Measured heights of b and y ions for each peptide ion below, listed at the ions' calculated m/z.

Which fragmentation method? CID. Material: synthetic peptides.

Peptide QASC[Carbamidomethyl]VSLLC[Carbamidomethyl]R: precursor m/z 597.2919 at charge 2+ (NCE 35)
	175.119 3 y1
	200.103 4 b2
	287.135 3 b3
	335.150 41 y2
	374.213 1 y6(2+)
	447.166 5 b4
	448.234 42 y3
	454.228 6 y7(2+)
	497.744 10 y8(2+)
	533.263 5 y9(2+)
	546.234 9 b5
	561.318 24 y4
	633.266 2 b6
	648.350 100 y5
	746.350 3 b7
	747.418 20 y6
	859.434 6 b8
	907.449 6 y7
	994.481 20 y8
	1019.465 7 b9
	1065.518 1 y9

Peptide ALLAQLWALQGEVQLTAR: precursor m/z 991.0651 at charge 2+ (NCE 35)
	298.213 1 b3
	347.204 15 y3
	369.250 2 b4
	460.288 20 y4
	497.308 5 b5
	501.272 1 y9(2+)
	588.346 36 y5
	593.333 4 y11(2+)
	610.392 13 b6
	686.373 1 y12(2+)
	687.415 28 y6
	796.472 21 b7
	806.944 2 y14(2+)
	816.457 17 y7
	867.509 34 b8
	873.479 100 y8
	899.005 2 y16(2+)
	955.547 2 y17(2+)
	980.593 25 b9
	1001.537 41 y9
	1108.651 33 b10
	1114.621 44 y10
	1165.673 10 b11
	1185.659 47 y11
	1294.715 13 b12
	1371.738 37 y12
	1393.784 17 b13
	1484.822 9 y13
	1521.842 10 b14
	1612.881 2 y14
	1634.927 11 b15
	1683.918 1 y15
	1735.974 7 b16
	1797.002 1 y16
	1807.011 1 b17
	1910.086 1 y17

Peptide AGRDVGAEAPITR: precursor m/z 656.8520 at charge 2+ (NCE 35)
	276.167 8 y2
	278.646 1 b6(2+)
	285.167 12 b3
	314.164 1 b7(2+)
	379.214 4 y7(2+)
	389.251 1 y3
	400.194 31 b4
	414.204 20 b9(2+)
	457.259 4 y9(2+)
	462.730 12 b10(2+)
	486.303 27 y4
	499.262 10 b5
	519.272 4 b11(2+)
	556.284 35 b6
	557.341 100 y5
	569.796 16 b12(2+)
	592.823 16 y11(2+)
	621.333 10 y12(2+)
	627.321 18 b7
	686.383 8 y6
	756.363 71 b8
	757.420 38 y7
	814.442 50 y8
	827.401 40 b9
	913.510 40 y9
	924.453 5 b10
	1028.537 18 y10
	1037.537 14 b11
	1138.585 14 b12
	1184.638 5 y11

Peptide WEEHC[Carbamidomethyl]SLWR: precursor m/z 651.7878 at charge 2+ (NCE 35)
	281.161 1 y4(2+)
	316.129 24 b2
	361.176 26 y5(2+)
	361.198 26 y2
	415.150 1 b6(2+)
	429.706 30 y6(2+)
	445.172 14 b3
	471.692 1 b7(2+)
	474.282 14 y3
	494.227 33 y7(2+)
	558.748 32 y8(2+)
	561.314 50 y4
	564.732 9 b8(2+)
	582.231 26 b4
	721.345 100 y5
	742.261 16 b5
	829.293 4 b6
	858.404 86 y6
	942.377 16 b7
	987.447 99 y7
	1116.489 14 y8
	1128.457 16 b8

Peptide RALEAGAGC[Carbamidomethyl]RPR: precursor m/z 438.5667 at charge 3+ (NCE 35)
	136.589 2 y2(2+)
	171.118 1 b3(2+)
	175.119 8 y1
	214.640 1 y3(2+)
	228.146 1 b2
	271.158 5 b5(2+)
	272.172 23 y2
	294.655 2 y4(2+)
	299.669 5 b6(2+)
	323.166 4 y5(2+)
	335.188 2 b7(2+)
	341.230 9 b3
	358.685 5 y6(2+)
	363.698 2 b8(2+)
	387.195 3 y7(2+)
	422.714 100 y8(2+)
	428.273 3 y3
	443.714 1 b9(2+)
	470.272 52 b4
	487.235 2 y9(2+)
	521.764 12 b10(2+)
	543.777 12 y10(2+)
	570.291 9 b11(2+)
	579.296 57 y11(2+)
	588.303 2 y4
	598.331 31 b6
	645.325 4 y5
	669.368 7 b7
	726.389 5 b8
	773.384 1 y7
	844.421 1 y8
	886.420 1 b9
	973.463 1 y9

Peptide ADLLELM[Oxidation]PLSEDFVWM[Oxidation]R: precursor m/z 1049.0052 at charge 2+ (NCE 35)
	300.155 1 b3
	322.154 2 y2
	413.239 2 b4
	508.234 20 y3
	542.282 5 b5
	543.240 4 y8(2+)
	599.782 1 y9(2+)
	607.302 7 y4
	648.308 1 y10(2+)
	655.366 8 b6
	721.826 1 y11(2+)
	754.370 6 y5
	778.368 1 y12(2+)
	802.401 38 b7
	842.889 3 y13(2+)
	869.397 10 y6
	899.431 6 y14(2+)
	899.454 6 b8
	955.973 3 y15(2+)
	998.440 10 y7
	1012.538 10 b9
	1013.487 6 y16(2+)
	1085.472 21 y8
	1099.570 3 b10
	1198.556 2 y9
	1228.613 3 b11
	1295.609 100 y10
	1343.640 3 b12
	1442.644 23 y11
	1490.708 4 b13
	1555.728 10 y12
	1589.777 13 b14
	1684.771 4 y13
	1775.856 2 b15
	1797.855 1 y14
	1922.891 1 b16

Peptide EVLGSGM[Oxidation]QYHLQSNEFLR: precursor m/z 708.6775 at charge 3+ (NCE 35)
	218.139 1 y3(2+)
	229.118 3 b2
	288.203 1 y2
	339.682 1 y5(2+)
	342.202 2 b3
	383.198 1 y6(2+)
	399.224 1 b4
	435.271 2 y3
	447.227 1 y7(2+)
	486.256 1 b5
	503.769 2 y8(2+)
	543.277 1 b6
	564.314 1 y4
	572.299 10 y9(2+)
	616.292 6 b11(2+)
	653.831 5 y10(2+)
	678.357 4 y5
	680.322 3 b12(2+)
	690.313 9 b7
	717.860 4 y11(2+)
	723.838 1 b13(2+)
	765.389 5 y6
	780.859 1 b14(2+)
	791.378 7 y12(2+)
	818.371 1 b8
	819.888 72 y13(2+)
	845.380 1 b15(2+)
	863.404 34 y14(2+)
	891.915 100 y15(2+)
	893.448 32 y7
	918.915 1 b16(2+)
	948.457 50 y16(2+)
	975.457 1 b17(2+)
	981.435 1 b9
	1006.532 1 y8
	1118.494 1 b10
	1143.591 1 y9
	1231.578 1 b11